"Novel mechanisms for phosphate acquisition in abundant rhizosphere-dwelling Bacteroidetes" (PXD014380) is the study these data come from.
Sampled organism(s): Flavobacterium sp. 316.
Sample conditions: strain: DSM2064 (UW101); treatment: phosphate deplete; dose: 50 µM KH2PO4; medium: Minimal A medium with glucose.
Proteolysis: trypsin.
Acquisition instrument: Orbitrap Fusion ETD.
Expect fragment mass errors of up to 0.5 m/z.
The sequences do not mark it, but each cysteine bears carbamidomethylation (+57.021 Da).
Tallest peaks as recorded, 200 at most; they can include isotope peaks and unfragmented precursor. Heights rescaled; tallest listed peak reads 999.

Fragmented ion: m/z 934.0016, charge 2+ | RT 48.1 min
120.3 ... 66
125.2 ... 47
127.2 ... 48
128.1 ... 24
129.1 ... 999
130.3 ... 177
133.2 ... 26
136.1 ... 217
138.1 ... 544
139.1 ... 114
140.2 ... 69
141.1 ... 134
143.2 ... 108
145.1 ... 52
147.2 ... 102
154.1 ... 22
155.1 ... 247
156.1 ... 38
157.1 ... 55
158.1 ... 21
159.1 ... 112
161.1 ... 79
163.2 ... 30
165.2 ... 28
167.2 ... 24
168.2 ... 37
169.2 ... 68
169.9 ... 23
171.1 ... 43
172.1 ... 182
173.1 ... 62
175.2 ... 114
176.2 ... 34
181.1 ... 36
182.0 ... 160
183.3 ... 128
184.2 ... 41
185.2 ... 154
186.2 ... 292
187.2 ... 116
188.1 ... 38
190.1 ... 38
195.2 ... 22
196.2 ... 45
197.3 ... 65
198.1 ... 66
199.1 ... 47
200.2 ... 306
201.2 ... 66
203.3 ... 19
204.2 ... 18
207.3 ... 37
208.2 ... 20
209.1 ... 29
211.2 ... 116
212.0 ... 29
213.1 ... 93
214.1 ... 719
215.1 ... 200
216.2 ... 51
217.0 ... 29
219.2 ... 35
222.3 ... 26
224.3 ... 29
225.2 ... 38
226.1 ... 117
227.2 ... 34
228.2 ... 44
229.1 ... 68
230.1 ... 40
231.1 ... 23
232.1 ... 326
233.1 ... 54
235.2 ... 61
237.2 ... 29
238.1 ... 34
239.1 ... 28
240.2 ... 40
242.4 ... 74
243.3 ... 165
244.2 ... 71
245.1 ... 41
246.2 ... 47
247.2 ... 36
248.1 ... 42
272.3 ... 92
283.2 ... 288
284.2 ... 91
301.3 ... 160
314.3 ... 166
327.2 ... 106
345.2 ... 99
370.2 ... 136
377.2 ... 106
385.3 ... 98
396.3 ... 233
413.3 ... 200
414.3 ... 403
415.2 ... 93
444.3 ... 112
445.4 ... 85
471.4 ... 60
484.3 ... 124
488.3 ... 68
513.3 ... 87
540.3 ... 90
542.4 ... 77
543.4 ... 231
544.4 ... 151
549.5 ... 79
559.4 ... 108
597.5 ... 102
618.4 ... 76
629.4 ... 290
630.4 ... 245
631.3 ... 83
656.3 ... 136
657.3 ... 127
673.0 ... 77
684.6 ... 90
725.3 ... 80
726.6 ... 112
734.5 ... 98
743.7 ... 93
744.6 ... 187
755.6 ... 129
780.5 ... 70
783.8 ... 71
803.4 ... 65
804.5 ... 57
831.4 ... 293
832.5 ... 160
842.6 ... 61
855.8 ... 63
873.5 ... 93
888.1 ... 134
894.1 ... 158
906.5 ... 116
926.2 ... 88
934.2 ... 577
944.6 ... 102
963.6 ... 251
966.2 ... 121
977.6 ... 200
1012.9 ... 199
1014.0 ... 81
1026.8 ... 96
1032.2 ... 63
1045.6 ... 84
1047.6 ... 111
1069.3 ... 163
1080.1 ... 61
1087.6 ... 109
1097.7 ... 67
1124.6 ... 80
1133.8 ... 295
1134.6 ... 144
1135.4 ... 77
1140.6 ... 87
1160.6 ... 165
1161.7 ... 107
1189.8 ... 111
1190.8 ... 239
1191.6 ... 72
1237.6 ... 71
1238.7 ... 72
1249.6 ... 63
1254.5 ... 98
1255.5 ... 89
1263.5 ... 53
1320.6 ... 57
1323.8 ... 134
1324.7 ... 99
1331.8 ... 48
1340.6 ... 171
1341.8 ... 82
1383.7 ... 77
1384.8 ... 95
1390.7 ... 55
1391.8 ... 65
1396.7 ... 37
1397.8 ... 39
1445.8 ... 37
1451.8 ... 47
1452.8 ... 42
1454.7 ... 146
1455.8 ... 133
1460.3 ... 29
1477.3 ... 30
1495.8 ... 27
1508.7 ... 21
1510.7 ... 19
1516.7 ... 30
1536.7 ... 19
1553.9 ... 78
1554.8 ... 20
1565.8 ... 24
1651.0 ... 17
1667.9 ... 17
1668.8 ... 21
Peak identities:
y1 +K 147.2
y4 +DLI 488.3
y5 +A 559.4
y7 +IA 743.7
y8 +Y 906.5
y9 +A 977.6
y10 +Y 1140.6
y11 +N 1254.5
y12 +E 1383.7
y13 +A 1454.7
y14 +V 1553.9
y15 +N 1667.9
b2 +AK 200.2
b3 +N 314.3
b4 +V 413.3
b5 +A 484.3
b10 1124.6
y1-H2O 129.1
y2-NH3 243.3
y4-NH3 471.4
y5-NH3 542.4
y15-NH3 1651.0
b2-H2O 182.0
b2-NH3 183.3
b4-NH3 396.3
b8-NH3 873.5
a2 172.1
a4 385.3
Y immonium 136.1
y11 M+1 1255.5
y13 M+1 1455.8
y14 M+1 1554.8
y15 M+1 1668.8
Possible peptides:
1. AKNVAENYAYIAADLIK [very strong, 99%]
Mods: none
Elemental formula: C85H135N21O26
Theoretical neutral mass: 1865.9887 Da
Share of listed intensity explained: 23%
Cleavages seen: 12 of 16
Residues the ladder does not order: A1-K2, I11-A12, D14-I16